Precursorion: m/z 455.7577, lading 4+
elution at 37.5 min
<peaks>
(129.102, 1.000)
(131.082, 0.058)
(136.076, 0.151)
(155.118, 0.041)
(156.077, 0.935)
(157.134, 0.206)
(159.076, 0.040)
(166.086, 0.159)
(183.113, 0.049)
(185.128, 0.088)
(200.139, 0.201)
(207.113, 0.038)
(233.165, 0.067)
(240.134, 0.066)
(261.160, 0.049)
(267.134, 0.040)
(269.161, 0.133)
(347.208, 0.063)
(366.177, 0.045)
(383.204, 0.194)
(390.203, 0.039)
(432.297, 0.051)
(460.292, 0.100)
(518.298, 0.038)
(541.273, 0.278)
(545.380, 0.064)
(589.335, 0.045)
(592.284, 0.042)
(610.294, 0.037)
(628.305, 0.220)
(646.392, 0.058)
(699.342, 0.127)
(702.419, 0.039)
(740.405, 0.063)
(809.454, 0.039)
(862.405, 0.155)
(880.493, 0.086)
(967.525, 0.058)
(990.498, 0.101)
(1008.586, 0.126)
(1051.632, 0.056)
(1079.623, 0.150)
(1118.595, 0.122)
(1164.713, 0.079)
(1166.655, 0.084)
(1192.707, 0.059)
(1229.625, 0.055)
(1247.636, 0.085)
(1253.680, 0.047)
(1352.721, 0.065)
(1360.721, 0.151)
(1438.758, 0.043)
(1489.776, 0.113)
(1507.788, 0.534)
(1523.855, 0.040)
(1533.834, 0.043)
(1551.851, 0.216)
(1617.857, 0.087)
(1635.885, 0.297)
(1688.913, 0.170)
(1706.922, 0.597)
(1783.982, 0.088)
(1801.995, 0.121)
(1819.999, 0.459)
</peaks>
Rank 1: LAKFLEKKYASSANLH
Reliability: almost certain
Could also be: none
Modified residues: none
Elemental formula: C84H134N22O23
Precursor mass error: +1.4 ppm
Explained intensity: 70%
Cleavages seen: 14 of 15
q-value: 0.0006
Source protein: Alpha-1-antiproteinase (SERPINA1, P34955)
Position in protein: 294-309
Species: Bos taurus
Observed mass: 1819.002 Da
What each peak is:
131.082 AS-CO internal
136.076 Y immonium
156.077 y1+
157.134 a2+
159.076 AS internal
185.128 b2+
200.139 AK internal
233.165 FL-CO internal
261.160 FL internal
269.161 y2+
347.208 AKF internal
366.177 y3-NH3+
383.204 y3+
390.203 FLE internal
432.297 a4+
460.292 b4+
518.298 KFLE internal
541.273 y5+
610.294 y6-H2O+
628.305 y6+
699.342 y7+
702.419 b6+
862.405 y8+
990.498 y9+
1118.595 y10+
1164.713 a10+
1192.707 b10+
1229.625 y11-H2O+
1247.636 y11+
1360.721 y12+
1489.776 y13-H2O+
1507.788 y13+
1523.855 a14+
1533.834 b14-H2O+
1551.851 b14+
1635.885 y14+
1688.913 y15-H2O+
1706.922 y15+
1819.999 p+

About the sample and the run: The study covers Homo sapiens and Human immunodeficiency virus 1. Conditions of this sample: strain: CD4.221-C*12:02; material: B lymphoblastoid cells; treatment: HIV-1 NL4-3 PolV472A infection; genotype: virus Pol V472A mutant; time: 3 days post infection; extract: HLA class I peptides (W6/32 immunoprecipitation); fraction: even fraction pool. Protease: none. Data were collected on Q Exactive HF.